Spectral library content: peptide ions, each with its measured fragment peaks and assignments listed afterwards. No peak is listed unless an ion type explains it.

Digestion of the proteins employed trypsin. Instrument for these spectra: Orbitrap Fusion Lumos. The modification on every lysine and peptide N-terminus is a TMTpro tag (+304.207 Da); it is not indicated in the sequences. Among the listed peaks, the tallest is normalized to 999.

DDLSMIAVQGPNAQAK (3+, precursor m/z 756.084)
[866.424:999] [b5+]; [522.357:571] [y2+]; [1050.546:520] [b7+];
[735.384:429] [b4+]; [451.320:404] [y1+]; [979.509:367] [b6+];
[650.416:310] [y3+]; [989.570:278] [y7+]; [717.374:274] [b4-H2O+];
[721.453:219] [y4+]; [1149.615:204] [b8+]; [932.547:195] [y6+];
[848.415:159] [b5-H2O+]; [535.268:150] [b2+]; [466.778:110] [y6++];
[648.353:102] [b3+]; [283.139:93] [int. QGP]; [340.161:91] [int. GPNA];
[633.388:90] [y3-NH3+]; [212.103:73] [int. PN]; [1100.600:70] [y8-NH3+];
[838.426:67] [a5+]; [1277.676:66] [b9+]; [835.494:65] [y5+];
[495.289:63] [y7++]; [951.512:56] [a6+]; [420.242:50] [b1+];
[1117.626:49] [y8+]; [632.404:44] [y3-H2O+]; [972.544:41] [y7-NH3+];
[269.125:39] [int. GPN]; [411.199:39] [int. PNAQ]; [305.214:37] [tag ion];
[1334.697:34] [b10+]; [915.524:31] [y6-NH3+]; [818.469:29] [y5-NH3+];
[228.134:26] [int. VQ]; [801.443:23] [y13-NH3++]; [171.113:21] [int. AV]
Assignment confidence: near certain